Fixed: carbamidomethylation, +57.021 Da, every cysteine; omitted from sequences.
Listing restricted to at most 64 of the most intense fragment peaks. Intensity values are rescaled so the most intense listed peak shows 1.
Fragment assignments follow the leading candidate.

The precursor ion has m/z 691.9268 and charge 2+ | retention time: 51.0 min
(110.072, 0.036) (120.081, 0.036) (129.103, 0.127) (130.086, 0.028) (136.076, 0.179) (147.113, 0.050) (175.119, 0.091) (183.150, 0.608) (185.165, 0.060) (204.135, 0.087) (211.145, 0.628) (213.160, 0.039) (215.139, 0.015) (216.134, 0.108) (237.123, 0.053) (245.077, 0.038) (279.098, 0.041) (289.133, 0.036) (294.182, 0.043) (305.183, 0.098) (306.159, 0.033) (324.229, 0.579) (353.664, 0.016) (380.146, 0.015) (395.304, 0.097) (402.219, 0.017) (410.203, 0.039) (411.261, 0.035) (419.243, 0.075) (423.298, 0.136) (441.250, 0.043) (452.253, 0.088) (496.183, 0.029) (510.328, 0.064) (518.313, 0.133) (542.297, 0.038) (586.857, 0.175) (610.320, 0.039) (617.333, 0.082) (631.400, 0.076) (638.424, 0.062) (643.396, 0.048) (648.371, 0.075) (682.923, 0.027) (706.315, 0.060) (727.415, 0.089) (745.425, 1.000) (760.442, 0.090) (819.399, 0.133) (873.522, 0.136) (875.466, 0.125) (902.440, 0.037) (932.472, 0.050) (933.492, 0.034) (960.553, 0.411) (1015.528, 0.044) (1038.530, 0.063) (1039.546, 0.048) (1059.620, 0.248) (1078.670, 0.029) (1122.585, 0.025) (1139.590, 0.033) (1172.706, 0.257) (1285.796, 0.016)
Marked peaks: 147.11 = y1 +K | 204.14 = y2 +G | 305.18 = y3 +T | 452.25 = y4 +F | 648.37 = y6 +PV | 745.43 = y7 +P | 873.52 = y8 +K | 960.55 = y9 +S | 1059.62 = y10 +V | 1172.71 = y11 +L | 586.86 = y11 2+ | 1285.80 = y12 +I | 643.40 = y12 2+ | 211.15 = b2 +PI | 324.23 = b3 +L | 423.30 = b4 +V | 510.33 = b5 +S | 638.42 = b6 +K | 1078.67 = b10 | 129.10 = y1-H2O | 130.09 = y1-NH3 | 727.42 = y7-H2O | 183.15 = a2 | 395.30 = a4 | 682.92 = p-H2O 2+ | 185.17 = internal LV-CO | 213.16 = internal LV | 216.13 = internal SK | 294.18 = internal PPV | 441.25 = internal PPVF | 542.30 = internal PPVFT | 120.08 = Imm-F
Possible sequences: {"PILVSKPPVFTGK": "99%"}
Formula: C67H111N15O16; Mass error: +4.1 ppm; Bond coverage: 11 of 12; Organism: Homo sapiens; Precursor neutral mass: 1381.839 Da

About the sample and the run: Taxon: Homo sapiens. The peptide ions were fragmented by HCD.